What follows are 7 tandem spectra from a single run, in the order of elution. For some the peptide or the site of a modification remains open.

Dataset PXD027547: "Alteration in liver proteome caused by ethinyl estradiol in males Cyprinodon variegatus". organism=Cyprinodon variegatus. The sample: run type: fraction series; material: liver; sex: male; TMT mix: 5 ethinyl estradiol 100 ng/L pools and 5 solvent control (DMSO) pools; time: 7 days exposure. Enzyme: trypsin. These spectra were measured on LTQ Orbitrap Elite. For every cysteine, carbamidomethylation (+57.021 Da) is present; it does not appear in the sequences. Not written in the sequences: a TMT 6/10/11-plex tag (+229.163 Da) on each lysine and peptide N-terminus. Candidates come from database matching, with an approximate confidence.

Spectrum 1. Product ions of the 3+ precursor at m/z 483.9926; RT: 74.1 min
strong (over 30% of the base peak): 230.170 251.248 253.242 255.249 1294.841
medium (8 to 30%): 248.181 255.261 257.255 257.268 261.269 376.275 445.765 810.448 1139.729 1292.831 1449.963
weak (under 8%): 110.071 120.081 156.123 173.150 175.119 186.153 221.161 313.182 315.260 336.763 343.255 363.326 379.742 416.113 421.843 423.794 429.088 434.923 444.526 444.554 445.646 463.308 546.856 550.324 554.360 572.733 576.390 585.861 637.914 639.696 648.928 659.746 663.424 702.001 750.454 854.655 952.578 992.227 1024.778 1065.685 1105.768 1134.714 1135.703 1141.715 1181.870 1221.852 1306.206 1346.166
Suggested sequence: LKSSLSK (0.90)
Modified residues: only the fixed ones
Theoretical neutral mass: 1448.9535 Da
Stretches of unproven order: none
Annotated peaks:
- y1+, 376.275
- y2+, 463.308
- y3+, 576.390
- y4+, 663.424
- y5+, 750.454
- y6++, 554.360
- b1+, 343.255
- a1+, 315.260
- precursor+, 1449.963
- intact tag, 230.170

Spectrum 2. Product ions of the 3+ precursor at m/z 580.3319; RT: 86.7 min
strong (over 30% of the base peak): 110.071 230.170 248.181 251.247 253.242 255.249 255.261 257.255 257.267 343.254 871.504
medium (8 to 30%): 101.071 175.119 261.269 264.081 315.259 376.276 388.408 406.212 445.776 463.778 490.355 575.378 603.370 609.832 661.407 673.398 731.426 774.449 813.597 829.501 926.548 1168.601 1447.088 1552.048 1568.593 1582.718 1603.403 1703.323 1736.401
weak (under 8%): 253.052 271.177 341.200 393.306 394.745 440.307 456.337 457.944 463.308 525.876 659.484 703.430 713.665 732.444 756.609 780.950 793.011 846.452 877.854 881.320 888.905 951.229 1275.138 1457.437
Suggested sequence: LPYQHPTGSIQIR (0.98)
Modified residues: only the fixed ones
Theoretical neutral mass: 1737.9729 Da
Stretches of unproven order: G8-I12
Annotated peaks:
- y1+, 175.119
- y6+, 673.398
- y7+, 774.449
- y8+, 871.504
- b1+, 343.254
- b2+, 440.307
- b3+, 603.370
- b4+, 731.426
- y2-NH3+, 271.177
- a1+, 315.259
- a3+, 575.378
- a4+, 703.430
- Q immonium, 101.071
- H immonium, 110.071
- intact tag, 230.170

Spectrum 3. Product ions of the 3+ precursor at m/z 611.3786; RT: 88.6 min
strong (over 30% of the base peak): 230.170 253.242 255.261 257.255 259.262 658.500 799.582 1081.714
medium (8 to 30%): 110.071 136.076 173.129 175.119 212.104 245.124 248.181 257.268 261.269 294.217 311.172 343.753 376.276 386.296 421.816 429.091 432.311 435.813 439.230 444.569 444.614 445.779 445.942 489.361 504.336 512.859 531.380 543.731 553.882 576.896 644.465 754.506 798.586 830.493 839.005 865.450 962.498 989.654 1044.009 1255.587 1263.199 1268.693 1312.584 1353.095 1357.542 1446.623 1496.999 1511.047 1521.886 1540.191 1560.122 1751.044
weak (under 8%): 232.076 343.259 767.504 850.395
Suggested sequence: KVLAPNVQVYSR (0.90)
Modified residues: only the fixed ones
Theoretical neutral mass: 1831.1085 Da
Stretches of unproven order: V7-S11
Annotated peaks:
- y1+, 175.119
- y7+, 865.450
- y8+, 962.498
- b1++, 294.217
- b2++, 343.753
- b3+, 799.582
- b4++, 435.813
- b6+, 1081.714
- y2-NH3+, 245.124
- a2+, 658.500
- PNV internal, 311.172
- PNVQ internal, 439.230
- Y immonium, 136.076
- intact tag, 230.170

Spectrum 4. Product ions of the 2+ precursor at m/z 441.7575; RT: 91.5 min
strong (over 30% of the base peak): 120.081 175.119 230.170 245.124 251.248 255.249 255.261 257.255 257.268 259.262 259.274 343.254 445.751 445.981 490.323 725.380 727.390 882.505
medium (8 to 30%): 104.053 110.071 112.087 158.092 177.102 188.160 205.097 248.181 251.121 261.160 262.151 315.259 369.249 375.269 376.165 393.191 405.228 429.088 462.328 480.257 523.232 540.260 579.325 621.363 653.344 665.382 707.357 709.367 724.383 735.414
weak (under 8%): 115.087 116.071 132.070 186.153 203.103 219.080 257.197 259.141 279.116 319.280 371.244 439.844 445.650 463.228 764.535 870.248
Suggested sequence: unknown

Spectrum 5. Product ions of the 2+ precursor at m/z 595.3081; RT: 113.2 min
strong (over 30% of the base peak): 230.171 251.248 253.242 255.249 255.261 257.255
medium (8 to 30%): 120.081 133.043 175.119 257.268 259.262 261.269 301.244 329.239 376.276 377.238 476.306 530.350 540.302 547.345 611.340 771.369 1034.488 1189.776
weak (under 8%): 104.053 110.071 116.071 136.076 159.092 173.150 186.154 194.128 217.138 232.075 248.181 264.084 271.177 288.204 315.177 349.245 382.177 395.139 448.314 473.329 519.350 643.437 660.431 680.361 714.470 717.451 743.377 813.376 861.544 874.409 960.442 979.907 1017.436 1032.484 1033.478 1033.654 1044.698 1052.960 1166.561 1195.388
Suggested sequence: FYACMLR (0.85); else other (0.15)
Modified residues: only the fixed ones
Theoretical neutral mass: 1188.5987 Da
Stretches of unproven order: none
Annotated peaks:
- y1+, 175.119
- y2+, 288.204
- y6+, 813.376
- b1+, 377.238
- b2+, 540.302
- b3+, 611.340
- b4+, 771.369
- y2-NH3+, 271.177
- a1+, 349.245
- a4+, 743.377
- M immonium, 104.053
- F immonium, 120.081
- C(cam) immonium, 133.043
- Y immonium, 136.076
- intact tag, 230.171
Another precursor seems to contribute: VFAIGPK, charge 2, m/z 595.39; its peaks: y1+ 376.276, y2+ 473.329, b2+ 476.306, y3+ 530.350, b3+ 547.345, y4+ 643.437, b4+ 660.431, y5+ 714.470, b5+ 717.451, y6+ 861.544

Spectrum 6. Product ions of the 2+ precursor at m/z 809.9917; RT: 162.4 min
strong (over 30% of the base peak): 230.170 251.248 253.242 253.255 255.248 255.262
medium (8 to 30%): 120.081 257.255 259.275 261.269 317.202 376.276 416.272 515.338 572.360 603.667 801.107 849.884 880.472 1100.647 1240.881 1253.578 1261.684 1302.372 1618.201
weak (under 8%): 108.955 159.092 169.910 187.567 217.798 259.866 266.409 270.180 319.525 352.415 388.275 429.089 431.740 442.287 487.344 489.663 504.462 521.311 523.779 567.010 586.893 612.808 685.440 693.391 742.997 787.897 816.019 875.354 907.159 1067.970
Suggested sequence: SVVGIIQWMK (0.90)
Modified residues: only the fixed ones
Theoretical neutral mass: 1617.9682 Da
Stretches of unproven order: I6-Q7, W8-M9
Annotated peaks:
- y1+, 376.276
- y3+, 693.391
- b1+, 317.202
- b2+, 416.272
- b3+, 515.338
- b4+, 572.360
- b5+, 685.440
- a2+, 388.275
- a3+, 487.344
- W immonium, 159.092
- intact tag, 230.170

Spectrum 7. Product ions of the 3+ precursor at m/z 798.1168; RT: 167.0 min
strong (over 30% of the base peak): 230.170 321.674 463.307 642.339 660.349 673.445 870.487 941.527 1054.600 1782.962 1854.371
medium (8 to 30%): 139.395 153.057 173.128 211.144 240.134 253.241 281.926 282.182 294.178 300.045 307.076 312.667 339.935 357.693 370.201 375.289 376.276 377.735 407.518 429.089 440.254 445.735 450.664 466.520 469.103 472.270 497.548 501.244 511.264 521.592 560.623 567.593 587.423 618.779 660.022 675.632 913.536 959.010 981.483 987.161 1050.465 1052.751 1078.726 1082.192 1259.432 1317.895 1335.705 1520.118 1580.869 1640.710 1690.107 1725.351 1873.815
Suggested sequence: QNTSPLALISGMNYPLSK (0.90)
Modified residues: only the fixed ones
Theoretical neutral mass: 2391.3238 Da
Stretches of unproven order: Q1-N2, T3-S4, P5-L6, I9-Y14, P15-L16
Annotated peaks:
- y1+, 376.276
- y2+, 463.307
- y4+, 673.445
- b2+, 472.270
- b4+, 660.349
- b6+, 870.487
- b7+, 941.527
- b8+, 1054.600
- b4-H2O+, 642.339
- PLA internal, 282.182
- intact tag, 230.170